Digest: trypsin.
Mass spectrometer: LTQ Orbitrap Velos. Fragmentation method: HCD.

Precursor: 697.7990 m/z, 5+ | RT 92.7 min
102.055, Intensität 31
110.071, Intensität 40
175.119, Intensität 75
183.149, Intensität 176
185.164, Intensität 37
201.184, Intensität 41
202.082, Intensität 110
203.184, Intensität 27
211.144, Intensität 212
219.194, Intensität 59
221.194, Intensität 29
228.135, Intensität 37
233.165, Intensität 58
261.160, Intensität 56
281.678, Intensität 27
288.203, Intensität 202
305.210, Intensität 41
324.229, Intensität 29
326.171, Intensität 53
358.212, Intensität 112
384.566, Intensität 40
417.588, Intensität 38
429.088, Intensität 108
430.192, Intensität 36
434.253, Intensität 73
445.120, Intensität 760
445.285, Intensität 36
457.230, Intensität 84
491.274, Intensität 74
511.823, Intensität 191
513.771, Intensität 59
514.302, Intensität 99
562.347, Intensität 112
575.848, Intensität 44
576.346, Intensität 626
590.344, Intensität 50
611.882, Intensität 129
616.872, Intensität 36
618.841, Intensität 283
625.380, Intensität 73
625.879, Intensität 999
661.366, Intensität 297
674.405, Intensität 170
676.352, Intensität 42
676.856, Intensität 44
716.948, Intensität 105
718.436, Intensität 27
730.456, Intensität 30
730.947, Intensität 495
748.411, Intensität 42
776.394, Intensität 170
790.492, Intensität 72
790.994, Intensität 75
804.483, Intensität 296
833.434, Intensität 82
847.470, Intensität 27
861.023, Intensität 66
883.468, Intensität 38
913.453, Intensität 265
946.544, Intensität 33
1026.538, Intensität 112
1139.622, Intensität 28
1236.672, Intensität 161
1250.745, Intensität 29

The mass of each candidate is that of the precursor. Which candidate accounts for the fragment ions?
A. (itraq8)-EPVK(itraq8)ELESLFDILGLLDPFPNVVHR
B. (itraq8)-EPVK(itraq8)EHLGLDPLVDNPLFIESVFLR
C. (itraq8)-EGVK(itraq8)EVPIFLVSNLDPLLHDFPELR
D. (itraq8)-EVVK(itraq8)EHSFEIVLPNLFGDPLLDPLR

Pick C, (itraq8)-EGVK(itraq8)EVPIFLVSNLDPLLHDFPELR.

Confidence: 99%
Matched peaks: 102.055 immonium E, 110.071 immonium H, 175.119 y1, 183.149 internal-PI-CO, 202.082 internal-SN, 211.144 internal-PI, 228.135 internal-NL, 233.165 internal-IF-CO, 261.160 internal-IF, 288.203 y2, 305.210 intact tag, 324.229 internal-PLL, 326.171 internal-EVP, 358.212 internal-PIF, 430.192 internal-SNLD, 434.253 b1, 457.230 y7^2, 491.274 b2, 511.823 b4^2, 513.771 y8^2, 514.302 y4, 562.347 a3, 576.346 b5^2, 590.344 b3, 616.872 b6-H2O^2, 618.841 y10^2, 625.879 b6^2, 661.366 y5, 674.405 b7^2, 676.352 y11^2, 676.856 y11^2 M+1, 718.436 internal-GVK(itraq8)E, 730.947 b8^2, 776.394 y6, 804.483 b9^2, 833.434 y14^2, 861.023 b10^2, 913.453 y7, 1026.538 y8, 1139.622 y9, 1236.672 y10, 1250.745 b6